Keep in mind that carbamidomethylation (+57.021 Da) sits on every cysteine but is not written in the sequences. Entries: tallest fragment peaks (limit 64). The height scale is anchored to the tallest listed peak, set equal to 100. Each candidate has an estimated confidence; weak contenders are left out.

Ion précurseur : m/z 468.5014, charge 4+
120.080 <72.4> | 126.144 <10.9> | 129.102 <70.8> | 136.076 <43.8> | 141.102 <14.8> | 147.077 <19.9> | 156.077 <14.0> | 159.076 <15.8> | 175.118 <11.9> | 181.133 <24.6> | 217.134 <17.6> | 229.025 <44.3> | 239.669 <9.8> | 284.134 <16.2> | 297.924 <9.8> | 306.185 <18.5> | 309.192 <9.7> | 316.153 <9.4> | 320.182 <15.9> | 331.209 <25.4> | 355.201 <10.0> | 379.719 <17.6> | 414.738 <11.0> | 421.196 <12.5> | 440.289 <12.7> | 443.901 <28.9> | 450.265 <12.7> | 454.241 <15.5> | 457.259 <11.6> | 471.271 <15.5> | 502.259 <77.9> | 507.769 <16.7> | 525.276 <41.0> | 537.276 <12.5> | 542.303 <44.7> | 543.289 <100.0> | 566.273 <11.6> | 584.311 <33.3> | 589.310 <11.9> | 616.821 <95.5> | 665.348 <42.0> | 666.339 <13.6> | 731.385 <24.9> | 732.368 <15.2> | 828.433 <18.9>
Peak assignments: y4 (502.26) | y8 2+ (507.77) | y9 2+ +A (543.29) | y10 2+ +F (616.82) | y11 2+ +P (665.35) | y11 3+ (443.90) | b4 (471.27) | b5 +A (542.30) | b6 2+ +P (320.18) | b4-NH3 (454.24) | b5-NH3 (525.28) | imm(F) (120.08)
Top hit: KRGEAPFAQRIDPTRE (90%)
Elemental formula: C80H131N27O25 | Calculated monoisotopic mass: 1869.9809 Da | Error: -2.4 ppm | Explained intensity: 48% | Bond coverage: 6 of 15 | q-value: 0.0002 | Protein match: Cytochrome c oxidase assembly factor 3 homolog, mitochondrial (COA3, Q9Y2R0) | Residues: 13-28 | Species: Homo sapiens

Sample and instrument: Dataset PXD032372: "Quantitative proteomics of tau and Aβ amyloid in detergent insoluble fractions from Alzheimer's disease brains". The sample originates from Homo sapiens. The sample: material: frontal cortex; clinical group: Alzheimer's disease. Proteins were cut into peptides with Lys-N. Fragmentation was carried out by HCD, with Orbitrap Eclipse as the instrument.